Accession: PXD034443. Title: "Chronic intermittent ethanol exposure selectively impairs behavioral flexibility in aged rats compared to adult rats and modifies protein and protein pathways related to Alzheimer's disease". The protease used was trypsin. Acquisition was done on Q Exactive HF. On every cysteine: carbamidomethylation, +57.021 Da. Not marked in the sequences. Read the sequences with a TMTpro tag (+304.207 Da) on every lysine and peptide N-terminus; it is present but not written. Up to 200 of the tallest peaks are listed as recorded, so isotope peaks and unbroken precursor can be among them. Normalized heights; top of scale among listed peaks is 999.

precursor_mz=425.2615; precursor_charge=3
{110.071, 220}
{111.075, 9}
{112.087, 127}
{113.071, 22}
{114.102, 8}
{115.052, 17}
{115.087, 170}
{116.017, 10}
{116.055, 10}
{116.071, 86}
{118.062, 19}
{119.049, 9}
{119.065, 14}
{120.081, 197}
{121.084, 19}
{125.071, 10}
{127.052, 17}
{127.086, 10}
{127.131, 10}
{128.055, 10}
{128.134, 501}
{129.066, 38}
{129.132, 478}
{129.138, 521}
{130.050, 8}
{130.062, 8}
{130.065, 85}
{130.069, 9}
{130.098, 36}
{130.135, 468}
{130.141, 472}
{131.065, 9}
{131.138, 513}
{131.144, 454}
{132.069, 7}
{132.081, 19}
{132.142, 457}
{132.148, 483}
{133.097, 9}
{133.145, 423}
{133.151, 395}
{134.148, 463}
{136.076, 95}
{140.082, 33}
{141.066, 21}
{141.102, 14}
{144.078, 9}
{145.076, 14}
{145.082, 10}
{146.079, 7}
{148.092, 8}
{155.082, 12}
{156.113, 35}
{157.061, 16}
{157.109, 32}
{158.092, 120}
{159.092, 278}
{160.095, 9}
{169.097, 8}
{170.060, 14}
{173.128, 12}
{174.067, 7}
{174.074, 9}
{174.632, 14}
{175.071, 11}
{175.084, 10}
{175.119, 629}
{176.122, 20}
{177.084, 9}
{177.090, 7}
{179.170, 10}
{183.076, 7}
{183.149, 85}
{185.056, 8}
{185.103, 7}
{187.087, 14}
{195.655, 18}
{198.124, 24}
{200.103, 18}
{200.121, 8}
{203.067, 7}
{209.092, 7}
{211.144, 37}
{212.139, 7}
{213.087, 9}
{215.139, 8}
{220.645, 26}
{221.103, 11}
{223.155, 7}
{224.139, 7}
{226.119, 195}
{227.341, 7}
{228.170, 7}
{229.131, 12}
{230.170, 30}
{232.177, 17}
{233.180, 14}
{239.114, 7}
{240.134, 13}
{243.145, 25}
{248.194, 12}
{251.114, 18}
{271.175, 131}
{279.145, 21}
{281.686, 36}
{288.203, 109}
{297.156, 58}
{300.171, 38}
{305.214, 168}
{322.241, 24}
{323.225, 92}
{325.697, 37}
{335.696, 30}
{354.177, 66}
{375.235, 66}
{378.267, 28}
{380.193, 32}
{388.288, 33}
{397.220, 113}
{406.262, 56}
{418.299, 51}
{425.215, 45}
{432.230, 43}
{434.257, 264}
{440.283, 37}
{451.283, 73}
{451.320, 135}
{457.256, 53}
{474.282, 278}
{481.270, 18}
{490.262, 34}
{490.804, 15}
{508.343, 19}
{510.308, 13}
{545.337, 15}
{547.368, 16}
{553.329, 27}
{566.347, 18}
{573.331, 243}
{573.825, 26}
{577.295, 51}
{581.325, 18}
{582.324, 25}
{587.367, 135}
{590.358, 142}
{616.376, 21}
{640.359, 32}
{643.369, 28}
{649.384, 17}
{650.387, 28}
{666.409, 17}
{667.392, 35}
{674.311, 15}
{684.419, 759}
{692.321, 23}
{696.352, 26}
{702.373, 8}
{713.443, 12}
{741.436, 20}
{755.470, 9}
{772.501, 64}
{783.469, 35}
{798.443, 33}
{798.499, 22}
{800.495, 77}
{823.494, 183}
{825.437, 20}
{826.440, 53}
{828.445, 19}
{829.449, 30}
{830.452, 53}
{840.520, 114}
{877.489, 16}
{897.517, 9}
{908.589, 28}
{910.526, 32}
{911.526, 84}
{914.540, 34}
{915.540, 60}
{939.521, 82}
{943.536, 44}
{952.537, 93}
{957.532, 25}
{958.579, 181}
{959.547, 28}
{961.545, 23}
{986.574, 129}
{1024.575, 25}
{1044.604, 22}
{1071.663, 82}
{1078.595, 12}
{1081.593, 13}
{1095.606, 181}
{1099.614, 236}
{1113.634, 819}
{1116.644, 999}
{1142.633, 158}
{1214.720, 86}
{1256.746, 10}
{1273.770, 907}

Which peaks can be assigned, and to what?
y1 +R = 175.12, y2 +L = 288.20, y3 +W = 474.28, y4 +I = 587.37, y5 +P = 684.42, y6 +R = 840.52, b1 +E = 434.26, b2 +R = 590.36, b4 +PI = 800.50, b5 +W = 986.57, y1-H2O = 157.11, y1-NH3 = 158.09, y2-NH3 = 271.18, y3-NH3 = 457.26, y3-NH3++ = 229.13, y5-NH3 = 667.39, y6-NH3 = 823.49, b2-NH3 = 573.33, b3-NH3++ = 335.70, b4-NH3 = 783.47, a1 = 406.26, a4 = 772.50, a5 = 958.58, p = 1273.77, int(PIW) = 397.22, int(PIWL) = 510.31, imm(R-NH3) = 112.09, imm(W) = 159.09, intact tag = 305.21, tag reporter = 127.13, tag reporter = 128.13, tag reporter = 129.13, tag reporter = 129.14, tag reporter = 130.14, tag reporter = 130.14, tag reporter = 131.14, tag reporter = 131.14, tag reporter = 132.14, tag reporter = 132.15, tag reporter = 133.15, tag reporter = 133.15, tag reporter = 134.15, imm(W) M+1 = 160.10, y1 M+1 = 176.12

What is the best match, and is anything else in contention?
  ERPIWLR 99%

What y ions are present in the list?
y1, y2, y3, y4, y5 and y6.

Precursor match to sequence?
Compared with the calculated m/z (425.2615), the error amounts to 0.0 ppm.

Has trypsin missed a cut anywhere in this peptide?
No, none.